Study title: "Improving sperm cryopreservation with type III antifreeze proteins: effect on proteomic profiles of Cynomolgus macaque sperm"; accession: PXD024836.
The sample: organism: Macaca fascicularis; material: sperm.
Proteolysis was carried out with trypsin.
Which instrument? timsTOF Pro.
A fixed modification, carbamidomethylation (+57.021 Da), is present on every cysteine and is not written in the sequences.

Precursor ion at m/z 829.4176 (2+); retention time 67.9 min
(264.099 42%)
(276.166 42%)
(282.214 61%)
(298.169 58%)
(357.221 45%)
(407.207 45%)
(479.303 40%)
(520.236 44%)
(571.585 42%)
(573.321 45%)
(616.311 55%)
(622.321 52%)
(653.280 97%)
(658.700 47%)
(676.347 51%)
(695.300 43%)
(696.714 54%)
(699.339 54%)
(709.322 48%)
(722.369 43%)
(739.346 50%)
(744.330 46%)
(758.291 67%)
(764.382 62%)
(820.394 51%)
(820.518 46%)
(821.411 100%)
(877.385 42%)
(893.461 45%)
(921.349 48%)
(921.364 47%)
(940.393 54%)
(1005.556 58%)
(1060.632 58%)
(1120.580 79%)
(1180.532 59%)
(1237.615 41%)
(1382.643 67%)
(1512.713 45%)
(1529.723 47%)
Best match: KFFDDLGDELLFAK (0.75)
Precursor neutral mass: 1656.821 Da
Assigned peaks: b(2)+ (276.166) | b(5)+ (653.280) | p-H2O++ (820.394) | y(9)+ (1005.556) | y(10)+ (1120.580) | b(10)+ (1180.532) | y(12)+ (1382.643) | y(13)-NH3+ (1512.713) | y(13)+ (1529.723)